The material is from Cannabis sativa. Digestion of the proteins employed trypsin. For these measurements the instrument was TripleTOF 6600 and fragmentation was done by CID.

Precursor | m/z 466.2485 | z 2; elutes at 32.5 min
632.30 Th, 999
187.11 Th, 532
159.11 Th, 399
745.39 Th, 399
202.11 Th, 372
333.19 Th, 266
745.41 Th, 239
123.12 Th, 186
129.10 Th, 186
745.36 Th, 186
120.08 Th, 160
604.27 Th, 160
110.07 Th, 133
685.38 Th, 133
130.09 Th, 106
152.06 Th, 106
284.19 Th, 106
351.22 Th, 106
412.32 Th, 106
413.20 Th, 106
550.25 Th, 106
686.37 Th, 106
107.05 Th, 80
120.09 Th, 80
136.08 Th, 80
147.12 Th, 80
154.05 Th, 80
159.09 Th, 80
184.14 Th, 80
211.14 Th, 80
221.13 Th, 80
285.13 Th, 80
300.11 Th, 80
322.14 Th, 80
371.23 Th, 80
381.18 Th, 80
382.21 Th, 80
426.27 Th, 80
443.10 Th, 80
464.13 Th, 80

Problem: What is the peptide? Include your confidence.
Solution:
  SVLPSDWK 0.95

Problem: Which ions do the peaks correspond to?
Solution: 129.10 is y1-H2O; 130.09 is y1-NH3; 147.12 is y1; 159.11 is a2; 187.11 is b2; 211.14 is internal LP; 333.19 is y2; 413.20 is internal LPSD; 632.30 is y5; 745.39 is y6

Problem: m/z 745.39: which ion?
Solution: For m/z 745.39, the assignment is y6: the last 6 residues (LPSDWK), charge 1+.

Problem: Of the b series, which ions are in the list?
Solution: b2.

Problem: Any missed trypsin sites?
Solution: None were missed.